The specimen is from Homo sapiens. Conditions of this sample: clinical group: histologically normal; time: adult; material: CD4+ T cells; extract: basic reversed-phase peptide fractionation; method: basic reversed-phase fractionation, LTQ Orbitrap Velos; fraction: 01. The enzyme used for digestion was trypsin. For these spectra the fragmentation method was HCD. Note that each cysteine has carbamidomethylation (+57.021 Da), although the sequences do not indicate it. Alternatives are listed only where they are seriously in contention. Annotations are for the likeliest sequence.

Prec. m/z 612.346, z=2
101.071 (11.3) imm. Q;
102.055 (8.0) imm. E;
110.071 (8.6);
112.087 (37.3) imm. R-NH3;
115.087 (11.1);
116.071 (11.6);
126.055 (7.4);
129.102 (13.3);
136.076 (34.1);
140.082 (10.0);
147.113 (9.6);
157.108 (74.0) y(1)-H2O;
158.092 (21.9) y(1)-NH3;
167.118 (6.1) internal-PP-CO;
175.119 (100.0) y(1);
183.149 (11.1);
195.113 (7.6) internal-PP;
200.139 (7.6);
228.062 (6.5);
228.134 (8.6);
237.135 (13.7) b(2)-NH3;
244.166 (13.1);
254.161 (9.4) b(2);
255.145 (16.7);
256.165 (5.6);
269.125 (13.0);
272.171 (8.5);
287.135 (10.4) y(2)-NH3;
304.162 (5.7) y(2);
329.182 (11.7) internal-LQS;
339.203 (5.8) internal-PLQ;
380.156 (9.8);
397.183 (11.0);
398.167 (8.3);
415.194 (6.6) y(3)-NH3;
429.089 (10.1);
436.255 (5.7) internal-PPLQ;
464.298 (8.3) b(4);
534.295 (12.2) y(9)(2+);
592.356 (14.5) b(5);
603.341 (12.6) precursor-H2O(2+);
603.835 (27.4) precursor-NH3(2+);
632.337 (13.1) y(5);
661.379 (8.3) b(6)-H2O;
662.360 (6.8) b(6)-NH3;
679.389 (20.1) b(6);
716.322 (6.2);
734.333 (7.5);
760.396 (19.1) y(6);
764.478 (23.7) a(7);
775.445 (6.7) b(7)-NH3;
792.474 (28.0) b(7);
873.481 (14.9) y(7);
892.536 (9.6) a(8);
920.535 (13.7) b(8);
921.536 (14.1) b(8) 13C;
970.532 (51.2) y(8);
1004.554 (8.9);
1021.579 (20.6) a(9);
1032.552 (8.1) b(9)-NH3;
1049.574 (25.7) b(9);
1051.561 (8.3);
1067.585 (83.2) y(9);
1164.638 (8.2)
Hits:
1. RPPLQSLQER: 99%
Theoretical neutral mass: 1222.6782 Da; From protein: Rho GTPase-activating protein 9 (ARHGAP9, Q9BRR9)